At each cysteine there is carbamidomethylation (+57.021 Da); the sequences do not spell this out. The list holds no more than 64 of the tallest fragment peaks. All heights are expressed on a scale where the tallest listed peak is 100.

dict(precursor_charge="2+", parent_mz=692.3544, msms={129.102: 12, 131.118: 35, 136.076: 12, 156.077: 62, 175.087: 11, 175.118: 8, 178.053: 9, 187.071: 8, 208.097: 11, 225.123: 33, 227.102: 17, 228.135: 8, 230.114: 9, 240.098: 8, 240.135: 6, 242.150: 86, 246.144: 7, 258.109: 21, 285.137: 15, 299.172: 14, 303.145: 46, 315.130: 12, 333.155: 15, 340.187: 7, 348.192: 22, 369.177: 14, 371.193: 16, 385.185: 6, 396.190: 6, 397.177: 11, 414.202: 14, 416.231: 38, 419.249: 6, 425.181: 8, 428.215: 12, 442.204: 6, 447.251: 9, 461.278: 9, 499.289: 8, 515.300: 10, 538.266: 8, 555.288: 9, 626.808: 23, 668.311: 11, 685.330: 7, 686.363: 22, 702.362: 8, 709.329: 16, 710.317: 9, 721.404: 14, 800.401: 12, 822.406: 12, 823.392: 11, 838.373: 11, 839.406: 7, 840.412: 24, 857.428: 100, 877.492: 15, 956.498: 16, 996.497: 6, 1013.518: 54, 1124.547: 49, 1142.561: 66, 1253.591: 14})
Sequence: IQEGVGNGNVLFH
ID confidence: very high, 99%
Modifications: none
Formula: C61H94N18O19
Calculated monoisotopic mass: 1382.6943 Da
Precursor error: -0.0 ppm
Cleavages seen: 10 of 12
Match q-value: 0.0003
Source protein: Suppressor of SWI4 1 homolog (Ppan, Q91YU8)
Protein positions: 286-298
Organism: Mus musculus
Measured neutral mass: 1382.694 Da
Residues whose order the peaks leave open: I1-Q2, G8-N9
Assigned peaks: 156.077 is y1; 303.145 is y2; 416.231 is y3; 515.300 is y4; 686.363 is y6; 800.401 is y7; 857.428 is y8; 956.498 is y9; 1013.518 is y10; 1142.561 is y11; 242.150 is b2; 371.193 is b3; 428.215 is b4; 285.137 is y2-H2O; 996.497 is y10-NH3; 1124.547 is y11-H2O; 1253.591 is y12-NH3; 626.808 is y12-H2O(2+); 225.123 is b2-NH3; 187.071 is internal-EG; 230.114 is internal-QE-CO; 240.098 is internal-QE-H2O; 258.109 is internal-QE; 315.130 is internal-QEG; 385.185 is internal-NGNV; 414.202 is internal-QEGV

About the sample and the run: The sample was prepared from Mus musculus. Sample details: strain: EGFP-SSC cell line; material: spermatogonial stem cell lysate; treatment: H3K9me2 peptide bait; time: 48 h differentiation co-culture; extract: biotin-streptavidin peptide pull-down, on-bead digest. The enzyme used for digestion was trypsin. The instrument was Orbitrap Fusion Lumos. Charge deconvolution was applied to those fragments whose charge was readable.